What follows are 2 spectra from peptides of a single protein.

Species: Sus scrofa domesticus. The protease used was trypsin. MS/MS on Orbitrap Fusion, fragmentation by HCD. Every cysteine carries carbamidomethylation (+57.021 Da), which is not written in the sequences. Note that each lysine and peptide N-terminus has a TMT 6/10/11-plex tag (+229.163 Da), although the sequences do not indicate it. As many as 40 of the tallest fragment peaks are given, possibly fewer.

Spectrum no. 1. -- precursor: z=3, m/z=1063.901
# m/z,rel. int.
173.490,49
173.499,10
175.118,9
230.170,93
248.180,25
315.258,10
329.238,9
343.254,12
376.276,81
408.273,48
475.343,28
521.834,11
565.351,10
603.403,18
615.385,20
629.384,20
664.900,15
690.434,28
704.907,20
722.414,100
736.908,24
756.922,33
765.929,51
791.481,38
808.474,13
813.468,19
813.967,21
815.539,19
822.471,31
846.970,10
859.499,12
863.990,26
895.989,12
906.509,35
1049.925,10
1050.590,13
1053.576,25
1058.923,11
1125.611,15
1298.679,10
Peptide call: LKDLNSQADSLM[+15.9949]TSSAFDTSQVK (prob. 99%)
What each peak is: 722.414: b9++ | 230.170: whole tag | 376.276: y1+ | 765.929: b10++ | 408.273: b3++ | 791.481: y5+ | 906.509: y6+ | 756.922: b10-H2O++ | 822.471: b11++ | 475.343: y2+ | 690.434: y4+ | 1053.576: y7+ | 813.967: b11-H2O++ 13C | 629.384: b7++ | 813.468: b11-H2O++ | 815.539: b3+ | 603.403: y3+ | 664.900: b8++ | 895.989: b12++ | 343.254: b1+ | 521.834: b5++ | 1298.679: y10+ | 565.351: b6++ | 315.258: a1+

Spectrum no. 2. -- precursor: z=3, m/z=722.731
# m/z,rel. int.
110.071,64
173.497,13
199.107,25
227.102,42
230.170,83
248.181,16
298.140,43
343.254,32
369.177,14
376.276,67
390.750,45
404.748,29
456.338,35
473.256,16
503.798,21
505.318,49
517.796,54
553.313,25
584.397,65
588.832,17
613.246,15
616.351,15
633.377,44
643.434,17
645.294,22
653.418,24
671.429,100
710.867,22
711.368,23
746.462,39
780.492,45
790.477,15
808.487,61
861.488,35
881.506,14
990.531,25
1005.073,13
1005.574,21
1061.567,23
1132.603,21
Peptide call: LIQSHPEAAEDLQEK (prob. 99%)
What each peak is: 671.429: b4+ | 230.170: whole tag | 376.276: y1+ | 584.397: b3+ | 110.071: immonium H | 808.487: b5+ | 517.796: b7++ | 505.318: y2+ | 780.492: a5+ | 633.377: y3+ | 298.140: internal PEA | 227.102: internal PE | 746.462: y4+ | 456.338: b2+ | 861.488: y5+ | 343.254: b1+ | 404.748: b5++ | 199.107: internal PE-CO | 553.313: b8++ | 990.531: y6+ | 653.418: b4-H2O+ | 1061.567: y7+ | 711.368: b11++ 13C | 710.867: b11++ | 1132.603: y8+ | 643.434: a4+ | 588.832: b9++ | 616.351: y3-NH3+ | 613.246: internal PEAAED | 790.477: b5-H2O+ | 369.177: internal PEAA

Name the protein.
Spectrin alpha chain, non-erythrocytic 1 (SPTAN1, A0A0B8RZ36).